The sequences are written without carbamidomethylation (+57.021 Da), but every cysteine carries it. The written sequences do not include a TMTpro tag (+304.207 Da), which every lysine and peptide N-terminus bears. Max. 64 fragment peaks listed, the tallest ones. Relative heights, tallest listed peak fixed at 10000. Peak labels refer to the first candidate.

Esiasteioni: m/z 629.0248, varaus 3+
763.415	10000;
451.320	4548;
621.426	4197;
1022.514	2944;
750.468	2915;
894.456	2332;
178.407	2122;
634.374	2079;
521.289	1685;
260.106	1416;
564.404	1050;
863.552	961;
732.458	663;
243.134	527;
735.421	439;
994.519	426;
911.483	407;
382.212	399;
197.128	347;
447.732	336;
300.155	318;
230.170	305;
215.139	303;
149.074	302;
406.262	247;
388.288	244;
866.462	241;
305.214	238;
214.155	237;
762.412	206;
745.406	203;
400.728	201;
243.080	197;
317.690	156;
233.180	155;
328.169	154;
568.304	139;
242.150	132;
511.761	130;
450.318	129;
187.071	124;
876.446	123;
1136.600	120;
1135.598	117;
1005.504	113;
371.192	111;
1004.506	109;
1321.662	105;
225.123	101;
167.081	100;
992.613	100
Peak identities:
  451.320 y1
  564.404 y2
  621.426 y3
  750.468 y4
  863.552 y5
  406.262 b1
  521.289 b2
  634.374 b3
  763.415 b4
  894.456 b5
  1022.514 b6
  1135.598 b7
  1321.662 b9
  732.458 y4-H2O
  745.406 b4-H2O
  876.446 b5-H2O
  1004.506 b6-H2O
  735.421 a4
  866.462 a5
  994.519 a6
  187.071 internal-EG
  214.155 internal-QI-CO
  215.139 internal-LE-CO
  225.123 internal-LE-H2O
  242.150 internal-QI
  243.134 internal-LE
  260.106 internal-MQ
  300.155 internal-IEG
  371.192 internal-QIE
  305.214 intact tag
  1005.504 b6-H2O+i
  1136.600 b7+i
Interpretation: TDLEMQIEGLK
Estimated confidence: firm
PTMs: only the fixed ones; Formula: C70[13C]14H143N15[15N]4O26S; Theoretical neutral mass: 1884.0523 Da; Explained intensity: 86%; Bond coverage: 10 of 10; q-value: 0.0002; Precursor neutral mass: 1884.053 Da; Stretches of unproven order: none

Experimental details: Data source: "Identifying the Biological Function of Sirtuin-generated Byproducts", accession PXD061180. Taxonomy: Homo sapiens. Sample conditions: strain: HCT116; material: cell lysate; extract: soluble fraction after 48-58 °C heat gradient; multiplexed treatments: water control, O-acetyl-ADP-ribose, ADP-ribose, nicotinamide, NAD, AMP (1 mM each). Digest: trypsin. These are HCD spectra acquired on Orbitrap Fusion Lumos.